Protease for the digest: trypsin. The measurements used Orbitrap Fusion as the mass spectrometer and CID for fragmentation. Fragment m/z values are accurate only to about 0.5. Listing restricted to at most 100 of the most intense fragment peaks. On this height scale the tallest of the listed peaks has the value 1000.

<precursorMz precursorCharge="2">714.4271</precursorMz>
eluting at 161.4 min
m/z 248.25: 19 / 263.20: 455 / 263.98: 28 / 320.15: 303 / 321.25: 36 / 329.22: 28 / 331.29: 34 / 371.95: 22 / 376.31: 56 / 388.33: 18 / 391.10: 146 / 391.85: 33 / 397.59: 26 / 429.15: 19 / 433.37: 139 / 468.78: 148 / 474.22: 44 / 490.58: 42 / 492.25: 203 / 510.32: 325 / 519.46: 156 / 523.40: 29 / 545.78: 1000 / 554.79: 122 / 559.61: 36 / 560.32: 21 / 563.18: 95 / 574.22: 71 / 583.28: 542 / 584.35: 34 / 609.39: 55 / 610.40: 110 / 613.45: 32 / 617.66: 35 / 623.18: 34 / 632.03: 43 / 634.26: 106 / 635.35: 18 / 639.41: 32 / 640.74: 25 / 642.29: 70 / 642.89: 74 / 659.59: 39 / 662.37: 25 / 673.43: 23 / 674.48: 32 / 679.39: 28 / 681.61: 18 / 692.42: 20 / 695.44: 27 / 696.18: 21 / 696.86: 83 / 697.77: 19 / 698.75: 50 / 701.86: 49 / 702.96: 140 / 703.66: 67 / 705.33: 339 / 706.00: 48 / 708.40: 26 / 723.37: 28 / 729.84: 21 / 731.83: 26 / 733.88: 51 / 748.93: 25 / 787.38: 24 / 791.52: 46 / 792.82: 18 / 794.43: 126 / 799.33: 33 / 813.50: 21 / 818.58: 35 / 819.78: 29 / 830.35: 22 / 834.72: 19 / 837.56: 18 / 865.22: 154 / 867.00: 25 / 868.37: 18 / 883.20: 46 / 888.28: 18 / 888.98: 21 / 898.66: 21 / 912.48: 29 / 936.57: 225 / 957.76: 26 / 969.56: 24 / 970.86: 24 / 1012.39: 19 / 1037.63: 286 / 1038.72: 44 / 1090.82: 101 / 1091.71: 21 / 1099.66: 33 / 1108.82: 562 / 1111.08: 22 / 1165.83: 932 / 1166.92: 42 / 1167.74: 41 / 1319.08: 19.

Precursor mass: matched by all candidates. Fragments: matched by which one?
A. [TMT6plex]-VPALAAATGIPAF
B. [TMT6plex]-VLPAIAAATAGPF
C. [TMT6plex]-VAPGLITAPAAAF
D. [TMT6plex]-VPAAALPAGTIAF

Choose B, [TMT6plex]-VLPAIAAATAGPF. The counts of b and y ions that match are 5 for A, 19 for B, 3 for C and 3 for D.

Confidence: high, 99%
Peak annotations:
b11: 1165.83
b10: 1108.82
y2: 263.20
y3: 320.15
b9: 1037.63
b8: 936.57
y5: 492.25
y4: 391.10
b6: 794.43
b4: 610.40
y7: 634.26
b10-H2O: 1090.82
y6: 563.18
y5-H2O: 474.22
b9 isotope: 1038.72
b11 isotope: 1166.92
y12: 1099.66
b5: 723.37
b1: 329.22
a5: 695.44
b10-H2O isotope: 1091.71
y7 isotope: 635.35